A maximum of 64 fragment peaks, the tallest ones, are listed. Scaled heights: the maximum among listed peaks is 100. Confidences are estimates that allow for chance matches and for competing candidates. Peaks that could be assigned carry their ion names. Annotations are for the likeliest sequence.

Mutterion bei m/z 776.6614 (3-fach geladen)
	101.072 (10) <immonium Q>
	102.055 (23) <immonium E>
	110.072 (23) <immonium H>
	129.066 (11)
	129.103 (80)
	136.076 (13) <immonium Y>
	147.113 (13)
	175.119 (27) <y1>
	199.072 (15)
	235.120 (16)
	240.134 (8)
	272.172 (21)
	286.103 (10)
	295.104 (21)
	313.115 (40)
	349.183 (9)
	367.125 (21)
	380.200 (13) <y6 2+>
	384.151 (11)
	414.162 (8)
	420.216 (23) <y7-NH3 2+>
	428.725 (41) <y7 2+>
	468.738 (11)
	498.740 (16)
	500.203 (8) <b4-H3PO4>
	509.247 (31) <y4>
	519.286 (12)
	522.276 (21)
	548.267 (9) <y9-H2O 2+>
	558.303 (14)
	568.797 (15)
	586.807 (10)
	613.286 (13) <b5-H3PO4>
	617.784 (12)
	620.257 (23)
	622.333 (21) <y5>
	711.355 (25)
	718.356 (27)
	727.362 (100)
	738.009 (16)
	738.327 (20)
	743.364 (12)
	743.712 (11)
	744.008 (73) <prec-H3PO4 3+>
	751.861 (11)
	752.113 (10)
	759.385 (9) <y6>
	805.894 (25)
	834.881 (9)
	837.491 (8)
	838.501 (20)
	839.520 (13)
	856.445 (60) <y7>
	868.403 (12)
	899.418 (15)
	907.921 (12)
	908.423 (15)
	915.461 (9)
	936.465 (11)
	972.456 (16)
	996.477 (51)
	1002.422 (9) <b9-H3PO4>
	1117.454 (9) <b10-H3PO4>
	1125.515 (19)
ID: C[Carbamidomethyl]RNS[Phospho]IASC[Carbamidomethyl]ADEQPHIGNYR
Confidence: 0.95
Runners-up: none
Modifications: carbamidomethylation on C1, phosphorylation on S4 and carbamidomethylation on C8
Chemical formula: C90H143N32O35PS2
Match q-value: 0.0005
Protein match: MAP/microtubule affinity-regulating kinase 3 (MARK3, P27448)
Residues: 39-57
Organism: Homo sapiens
Precursor neutral mass: 2326.962 Da

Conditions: Organism of origin: Homo sapiens. Conditions of this sample: health: multiple myeloma; strain: MM.1S; extract: phosphopeptide enrichment (Fe3+-IMAC). Proteins were proteolysed with trypsin. Instrument: Q Exactive Plus (fragmentation by HCD).